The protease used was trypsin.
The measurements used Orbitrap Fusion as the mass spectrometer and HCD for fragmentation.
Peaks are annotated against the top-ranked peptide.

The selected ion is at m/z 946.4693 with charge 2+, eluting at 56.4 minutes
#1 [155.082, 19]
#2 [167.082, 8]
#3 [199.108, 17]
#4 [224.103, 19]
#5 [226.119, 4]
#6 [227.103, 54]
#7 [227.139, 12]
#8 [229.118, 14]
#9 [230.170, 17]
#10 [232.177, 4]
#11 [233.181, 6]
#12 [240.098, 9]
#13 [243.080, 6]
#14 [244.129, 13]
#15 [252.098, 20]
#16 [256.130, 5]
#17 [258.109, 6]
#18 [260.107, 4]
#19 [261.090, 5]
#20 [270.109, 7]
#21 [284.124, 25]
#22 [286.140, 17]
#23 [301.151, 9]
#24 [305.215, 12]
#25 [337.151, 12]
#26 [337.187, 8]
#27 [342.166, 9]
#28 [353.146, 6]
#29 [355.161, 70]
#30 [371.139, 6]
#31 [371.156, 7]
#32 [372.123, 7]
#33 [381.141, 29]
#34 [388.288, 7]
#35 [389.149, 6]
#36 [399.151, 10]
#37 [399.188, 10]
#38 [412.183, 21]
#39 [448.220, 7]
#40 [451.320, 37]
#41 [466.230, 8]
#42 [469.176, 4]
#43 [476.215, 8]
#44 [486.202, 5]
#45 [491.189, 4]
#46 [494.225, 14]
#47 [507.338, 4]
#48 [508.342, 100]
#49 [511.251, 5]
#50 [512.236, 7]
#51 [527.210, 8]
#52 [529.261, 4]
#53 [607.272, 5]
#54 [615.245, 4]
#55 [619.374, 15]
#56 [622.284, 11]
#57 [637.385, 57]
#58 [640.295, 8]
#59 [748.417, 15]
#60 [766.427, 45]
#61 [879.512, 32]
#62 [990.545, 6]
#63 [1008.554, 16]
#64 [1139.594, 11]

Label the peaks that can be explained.
451.320  y1+ +K[TMTpro]
508.342  y2+ +G
637.385  y3+ +E
766.427  y4+ +E
879.512  y5+ +L
1008.554  y6+ +E
1139.594  y7+ +M
227.139  b2+ +[Acetyl]-AL
342.166  b3+ +D
399.188  b4+ +G
619.374  y3-H2O+
748.417  y4-H2O+
990.545  y6-H2O+
607.272  b6-H2O+
270.109  int. DGP
284.124  int. GPE
286.140  int. LDG
337.151  int. PEQ-H2O
355.161  int. PEQ
371.139  int. EQM-H2O
389.149  int. EQM
399.151  int. DGPE
412.183  int. GPEQ
486.202  int. PEQM
615.245  int. PEQME
305.215  whole tag

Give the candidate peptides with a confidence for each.
[Acetyl]-ALDGPEQMELEEGK[TMTpro] (very high)

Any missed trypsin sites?
None present.

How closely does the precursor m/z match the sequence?
Using the theoretical m/z of 946.4676, one obtains an error of +1.8 ppm.

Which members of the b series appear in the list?
b2, b3 and b4.

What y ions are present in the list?
y1, y2, y3, y4, y5, y6 and y7.